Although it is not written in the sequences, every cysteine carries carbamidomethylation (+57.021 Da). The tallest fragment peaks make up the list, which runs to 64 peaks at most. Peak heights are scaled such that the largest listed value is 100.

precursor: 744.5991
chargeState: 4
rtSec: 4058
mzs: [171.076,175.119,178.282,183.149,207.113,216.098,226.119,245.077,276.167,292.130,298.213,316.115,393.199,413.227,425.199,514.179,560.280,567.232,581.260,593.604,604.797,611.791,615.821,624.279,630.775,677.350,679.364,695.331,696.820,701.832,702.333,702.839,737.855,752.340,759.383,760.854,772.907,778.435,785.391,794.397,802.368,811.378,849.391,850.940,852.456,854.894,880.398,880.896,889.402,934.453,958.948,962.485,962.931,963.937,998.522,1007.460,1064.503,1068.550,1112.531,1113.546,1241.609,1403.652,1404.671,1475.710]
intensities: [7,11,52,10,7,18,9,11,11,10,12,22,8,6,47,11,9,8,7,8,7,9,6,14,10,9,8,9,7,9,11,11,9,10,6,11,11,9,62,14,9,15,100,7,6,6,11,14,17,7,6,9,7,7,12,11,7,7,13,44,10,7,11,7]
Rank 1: HDQWKPAVWDEQTSSFAIPQGTM[Oxidation]GSR 0.90
Formula: C130H191N37O42S
Theoretical neutral mass: 2974.3668 Da
Intensity explained: 44%
Observed mass: 2974.367 Da
Order not shown by the fragments: H1-W4, P6-V8, W9-E11, S15-A17, G21-S25
Ion assignments:
175.12,y(1)
393.20,y(8)-CH4SO^2
425.20,y(8)^2
560.28,y(6)-CH4SO
567.23,b(4)
624.28,y(6)
695.33,b(5)
696.82,b(11)^2
752.34,y(7)
760.85,b(12)^2
785.39,y(8)-CH4SO
802.37,b(13)-H2O^2
811.38,b(13)^2
849.39,y(8)
854.89,b(14)^2
889.40,b(15)-H2O^2
962.49,b(8)
962.93,b(16)-H2O^2
1007.46,b(17)^2
1112.53,b(19)^2

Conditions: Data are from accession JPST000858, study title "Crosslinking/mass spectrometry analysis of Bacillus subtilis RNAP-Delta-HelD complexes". Experimental condition: organism: Bacillus subtilis; material: purified RNA polymerase complex; genotype: RNAP from helD and rpoE (delta) deletion strain; treatment: delta added; extract: unfractionated digest (10%). The digestion used trypsin. Recorded on Orbitrap Fusion Lumos.